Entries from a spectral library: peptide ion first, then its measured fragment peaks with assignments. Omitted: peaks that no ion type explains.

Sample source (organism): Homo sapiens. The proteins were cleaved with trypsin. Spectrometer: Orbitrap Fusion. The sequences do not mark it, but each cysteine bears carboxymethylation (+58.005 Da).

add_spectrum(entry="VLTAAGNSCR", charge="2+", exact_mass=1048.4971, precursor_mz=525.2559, mz_values=np.array([145.097, 173.092, 175.120, 185.165, 213.159, 314.206, 594.234, 665.271, 736.310, 837.356, 950.448]), intensity_values=np.array([17, 20, 12, 54, 25, 12, 41, 65, 37, 100, 15]), assignment=["internal TA-CO", "internal TA", "y1", "a2", "b2", "b3", "y5", "y6", "y7", "y8", "y9"])
Estimated probability: 99%

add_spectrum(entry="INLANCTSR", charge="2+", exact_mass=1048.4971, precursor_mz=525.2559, mz_values=np.array([175.119, 200.139, 211.108, 228.134, 299.173, 341.219, 363.200, 412.261, 621.235, 638.259, 709.297, 805.355, 822.382, 919.398, 936.424]), intensity_values=np.array([8, 18, 13, 83, 7, 18, 8, 5, 8, 78, 100, 6, 86, 9, 44]), assignment=["y1", "a2", "b2-NH3", "b2", "internal NLA", "b3", "y3", "b4", "y5-NH3", "y5", "y6", "y7-NH3", "y7", "y8-NH3", "y8"])
Estimated probability: 99%